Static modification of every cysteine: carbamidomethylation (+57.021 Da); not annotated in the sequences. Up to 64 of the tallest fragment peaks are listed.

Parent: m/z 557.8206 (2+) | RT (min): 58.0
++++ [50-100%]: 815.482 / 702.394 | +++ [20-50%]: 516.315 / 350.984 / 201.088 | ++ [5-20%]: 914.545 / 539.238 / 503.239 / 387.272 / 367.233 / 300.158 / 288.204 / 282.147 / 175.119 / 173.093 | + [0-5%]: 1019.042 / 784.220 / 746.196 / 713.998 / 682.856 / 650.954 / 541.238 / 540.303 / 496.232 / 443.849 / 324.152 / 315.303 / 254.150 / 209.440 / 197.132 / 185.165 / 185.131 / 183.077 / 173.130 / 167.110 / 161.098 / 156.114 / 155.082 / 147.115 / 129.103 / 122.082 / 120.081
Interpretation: EAVIWEVLR (very high)
Error: +7.5 ppm; Explained intensity: 70%; Stretches of unproven order: E1-A2
Ion assignments: 175.12 -> y1+; 288.20 -> y2+; 387.27 -> y3+; 516.32 -> y4+; 702.39 -> y5+; 815.48 -> y6+; 914.55 -> y7+; 201.09 -> b2+; 300.16 -> b3+; 183.08 -> b2-H2O+; 282.15 -> b3-H2O+; 173.09 -> a2+

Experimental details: Sample origin: Homo sapiens. MS2 fragmentation method: HCD.